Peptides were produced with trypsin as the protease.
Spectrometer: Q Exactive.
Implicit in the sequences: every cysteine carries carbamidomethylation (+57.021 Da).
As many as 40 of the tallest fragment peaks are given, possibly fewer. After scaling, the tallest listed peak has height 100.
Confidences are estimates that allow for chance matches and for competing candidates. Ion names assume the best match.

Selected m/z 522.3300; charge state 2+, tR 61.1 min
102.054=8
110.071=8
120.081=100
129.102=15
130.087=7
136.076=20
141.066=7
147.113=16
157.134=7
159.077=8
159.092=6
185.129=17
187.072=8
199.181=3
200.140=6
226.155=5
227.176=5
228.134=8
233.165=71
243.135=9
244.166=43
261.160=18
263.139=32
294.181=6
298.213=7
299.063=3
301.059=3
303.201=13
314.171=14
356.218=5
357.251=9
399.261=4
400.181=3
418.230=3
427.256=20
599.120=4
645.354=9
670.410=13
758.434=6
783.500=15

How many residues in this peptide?
The peptide is 9 residues long.

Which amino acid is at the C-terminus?
K, lysine.

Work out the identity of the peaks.
102.054,immonium E
120.081,immonium F
129.102,y1-H2O
130.087,y1-NH3
147.113,y1
157.134,internal LA-CO
185.129,internal LA
199.181,internal IL-CO
226.155,y2-H2O
227.176,internal IL
233.165,a2
243.135,internal LE
244.166,y2
261.160,b2
298.213,internal ILA
314.171,internal ALE
356.218,internal LEL
357.251,y3
427.256,internal LALE
670.410,y6
783.500,y7

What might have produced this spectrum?
FILALELPK (99%)